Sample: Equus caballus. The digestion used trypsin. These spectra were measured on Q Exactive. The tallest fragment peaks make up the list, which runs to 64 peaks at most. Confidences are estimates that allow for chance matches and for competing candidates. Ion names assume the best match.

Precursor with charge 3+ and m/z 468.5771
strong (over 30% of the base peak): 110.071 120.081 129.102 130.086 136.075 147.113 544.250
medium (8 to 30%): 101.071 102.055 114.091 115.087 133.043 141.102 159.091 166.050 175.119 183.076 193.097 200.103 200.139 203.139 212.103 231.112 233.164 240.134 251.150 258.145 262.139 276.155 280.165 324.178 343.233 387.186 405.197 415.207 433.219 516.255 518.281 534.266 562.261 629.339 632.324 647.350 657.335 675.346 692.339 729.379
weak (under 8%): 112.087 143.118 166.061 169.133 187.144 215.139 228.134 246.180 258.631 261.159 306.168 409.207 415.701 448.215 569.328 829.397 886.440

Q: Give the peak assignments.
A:
147.113: y(1)
276.155: y(2)
405.197: y(3)
518.281: y(4)
632.324: y(5)
729.379: y(6)
433.219: b(3)
562.261: b(4)
675.346: b(5)
886.440: b(7)
129.102: y(1)-H2O
130.086: y(1)-NH3
258.145: y(2)-H2O
387.186: y(3)-H2O
415.207: b(3)-H2O
544.250: b(4)-H2O
657.335: b(5)-H2O
102.055: a(1)
534.266: a(4)
647.350: a(5)
112.087: imm R-NH3
120.081: imm F

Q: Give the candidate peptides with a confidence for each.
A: EFRELPNIEEK (99%)

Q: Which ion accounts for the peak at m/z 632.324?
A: For m/z 632.324, the assignment is y(5): the last 5 residues (NIEEK), charge 1+.

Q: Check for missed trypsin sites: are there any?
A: 1, located after R3.

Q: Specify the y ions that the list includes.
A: y1, y2, y3, y4, y5 and y6.